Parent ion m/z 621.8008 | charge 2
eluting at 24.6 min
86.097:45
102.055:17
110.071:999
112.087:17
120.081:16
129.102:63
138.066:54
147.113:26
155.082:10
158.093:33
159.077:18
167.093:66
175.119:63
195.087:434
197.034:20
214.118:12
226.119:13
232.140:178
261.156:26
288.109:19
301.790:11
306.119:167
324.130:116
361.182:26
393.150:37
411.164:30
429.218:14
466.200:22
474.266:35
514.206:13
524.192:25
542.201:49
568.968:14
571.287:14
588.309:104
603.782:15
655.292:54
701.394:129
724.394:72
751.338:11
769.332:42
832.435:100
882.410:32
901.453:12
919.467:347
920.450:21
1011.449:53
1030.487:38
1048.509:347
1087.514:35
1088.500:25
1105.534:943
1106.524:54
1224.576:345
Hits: {"HGESMLNLEGR": 0.99}
Molecular formula: C50H83N17O18S | Precursor mass error: +3.8 ppm | Explained intensity: 84% | Bonds covered: 10 of 10 | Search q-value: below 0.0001 | From protein: fructose-2,6-bisphosphate 2-phosphatase (SMACR_08713, A0A8S8ZIY7)
Matched peaks: 175.119 (y1); 232.140 (y2); 361.182 (y3); 474.266 (y4); 588.309 (y5); 701.394 (y6); 832.435 (y7); 919.467 (y8); 1048.509 (y9); 1105.534 (y10); 195.087 (b2); 324.130 (b3); 411.164 (b4); 542.201 (b5); 655.292 (b6); 769.332 (b7); 882.410 (b8); 1011.449 (b9); 158.093 (y1-NH3); 571.287 (y5-NH3); 901.453 (y8-H2O); 1030.487 (y9-H2O); 1087.514 (y10-H2O); 1088.500 (y10-NH3); 306.119 (b3-H2O); 393.150 (b4-H2O); 524.192 (b5-H2O); 167.093 (a2); 514.206 (a5); 86.097 (immonium L/I); 102.055 (immonium E); 110.071 (immonium H); 112.087 (immonium R-NH3)

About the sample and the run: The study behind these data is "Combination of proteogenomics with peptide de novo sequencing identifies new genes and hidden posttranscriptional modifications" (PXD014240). The origin of the sample is Sordaria macrospora. Sample conditions: strain: R19027 (wild type); genotype: wild type; genome: PRJNA391581; material: mycelium; time: 7 days; medium: BMM liquid medium; method: trypsin digestion, pH 8. The protease used was trypsin.